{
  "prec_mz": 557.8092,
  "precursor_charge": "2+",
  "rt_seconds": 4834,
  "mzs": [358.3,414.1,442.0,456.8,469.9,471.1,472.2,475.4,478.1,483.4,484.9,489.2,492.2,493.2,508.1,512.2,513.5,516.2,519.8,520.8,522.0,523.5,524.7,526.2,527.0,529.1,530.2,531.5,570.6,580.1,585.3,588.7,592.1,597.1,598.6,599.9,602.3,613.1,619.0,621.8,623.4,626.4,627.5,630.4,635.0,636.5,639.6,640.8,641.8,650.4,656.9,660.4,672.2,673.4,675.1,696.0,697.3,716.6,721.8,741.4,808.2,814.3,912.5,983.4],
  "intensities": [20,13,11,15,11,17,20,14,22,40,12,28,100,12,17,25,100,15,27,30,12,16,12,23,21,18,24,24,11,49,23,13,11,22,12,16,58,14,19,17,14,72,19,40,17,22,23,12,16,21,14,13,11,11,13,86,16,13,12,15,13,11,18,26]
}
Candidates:
1. DGKLVIDGNAI | 99%
Formula: C48H83N13O17
Bond coverage: 5 of 10
Protein match: Glyceraldehyde-3-phosphate dehydrogenase 1 (tdh1, P78958)
Protein's organism: Schizosaccharomyces pombe
Annotation:
492.2  b10²⁺
626.4  b6
602.3  y6
489.2  y5
983.4  b10
585.3  y6-NH3
627.5  b6 iso1
912.5  b9
741.4  b7

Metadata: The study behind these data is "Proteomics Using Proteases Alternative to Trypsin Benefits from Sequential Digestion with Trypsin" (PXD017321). Derived from Schizosaccharomyces pombe OY26. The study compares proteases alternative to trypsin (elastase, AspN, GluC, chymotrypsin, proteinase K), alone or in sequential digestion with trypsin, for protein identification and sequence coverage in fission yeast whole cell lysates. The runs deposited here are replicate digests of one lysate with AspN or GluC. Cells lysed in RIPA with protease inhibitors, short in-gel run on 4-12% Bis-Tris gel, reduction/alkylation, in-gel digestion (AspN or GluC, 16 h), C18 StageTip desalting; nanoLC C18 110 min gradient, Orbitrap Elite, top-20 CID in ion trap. Experimental condition: strain: oy26; material: whole cell lysate; extract: in-gel digest with AspN. Protein cleavage by Asp-N. Fragmentation was carried out by CID, with LTQ Orbitrap Elite as the instrument. Fragments were measured at unit resolution, so match them within 0.5 m/z.